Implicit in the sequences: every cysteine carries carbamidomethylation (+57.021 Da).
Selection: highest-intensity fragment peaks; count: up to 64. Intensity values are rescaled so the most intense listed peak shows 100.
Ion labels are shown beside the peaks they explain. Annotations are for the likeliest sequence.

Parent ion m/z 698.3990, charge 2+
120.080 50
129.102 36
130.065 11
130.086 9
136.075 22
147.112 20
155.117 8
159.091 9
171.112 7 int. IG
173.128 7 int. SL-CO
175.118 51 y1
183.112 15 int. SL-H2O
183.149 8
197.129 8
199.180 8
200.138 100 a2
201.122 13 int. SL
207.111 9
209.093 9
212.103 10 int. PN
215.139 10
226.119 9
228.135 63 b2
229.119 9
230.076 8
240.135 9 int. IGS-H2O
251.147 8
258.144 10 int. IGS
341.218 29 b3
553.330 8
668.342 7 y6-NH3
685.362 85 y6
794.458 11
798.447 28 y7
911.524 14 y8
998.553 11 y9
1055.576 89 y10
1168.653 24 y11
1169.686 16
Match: NLIGSLIPNIADR
Probability correct: 99%
Modified residues: none; Chemical formula: C61H106N18O19; Theoretical neutral mass: 1394.7882 Da; Precursor mass error: -3.4 ppm; Share of listed intensity explained: 67%; Measured neutral mass: 1394.783 Da; Stretches of unproven order: N1-L2, P8-D12

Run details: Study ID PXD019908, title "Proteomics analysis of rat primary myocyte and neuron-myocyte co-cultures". The sample was taken from Rattus norvegicus. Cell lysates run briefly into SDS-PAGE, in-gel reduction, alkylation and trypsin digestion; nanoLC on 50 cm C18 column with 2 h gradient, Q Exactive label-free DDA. Enzyme used for proteolysis: trypsin. Mass spectrometer: Q Exactive.